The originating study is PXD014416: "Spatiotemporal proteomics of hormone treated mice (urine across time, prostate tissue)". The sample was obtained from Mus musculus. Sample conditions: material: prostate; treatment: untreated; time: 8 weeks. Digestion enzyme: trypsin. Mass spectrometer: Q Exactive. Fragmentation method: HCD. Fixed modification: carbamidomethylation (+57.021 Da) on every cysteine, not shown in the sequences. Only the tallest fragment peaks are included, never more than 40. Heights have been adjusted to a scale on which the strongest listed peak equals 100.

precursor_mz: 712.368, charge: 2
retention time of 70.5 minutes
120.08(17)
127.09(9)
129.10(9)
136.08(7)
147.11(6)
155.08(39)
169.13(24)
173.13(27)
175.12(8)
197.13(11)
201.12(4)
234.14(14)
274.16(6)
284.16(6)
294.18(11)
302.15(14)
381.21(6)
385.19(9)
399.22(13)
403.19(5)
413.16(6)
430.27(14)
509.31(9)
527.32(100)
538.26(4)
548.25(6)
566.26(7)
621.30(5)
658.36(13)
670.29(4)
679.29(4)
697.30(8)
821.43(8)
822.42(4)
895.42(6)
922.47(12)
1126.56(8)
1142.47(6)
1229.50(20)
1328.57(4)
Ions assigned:
  147.11 y1 +K
  234.14 y2 +S
  430.27 y4 +PV
  527.32 y5 +P
  658.36 y6 +M
  821.43 y7 +Y
  922.47 y8 +T
  1126.56 y10 +GF
  201.12 b2 +SL
  129.10 y1-H2O
  509.31 y5-H2O
  173.13 a2
  127.09 int PG-CO
  155.08 int PG
  169.13 int PV-CO
  197.13 int PV
  284.16 int PVS
  294.18 int PPV
  302.15 int PGF
  381.21 int PPVS
  403.19 int PGFT
  566.26 int PGFTY
  697.30 int PGFTYM
  120.08 imm. F
  136.08 imm. Y
Matches:
- SLPGFTYMPPVSK (0.99)
PTMs: none | Share of listed intensity explained: 78% | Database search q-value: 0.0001 | Protein: Apolipoprotein F (Apof, Q91V80) | Organism: Mus musculus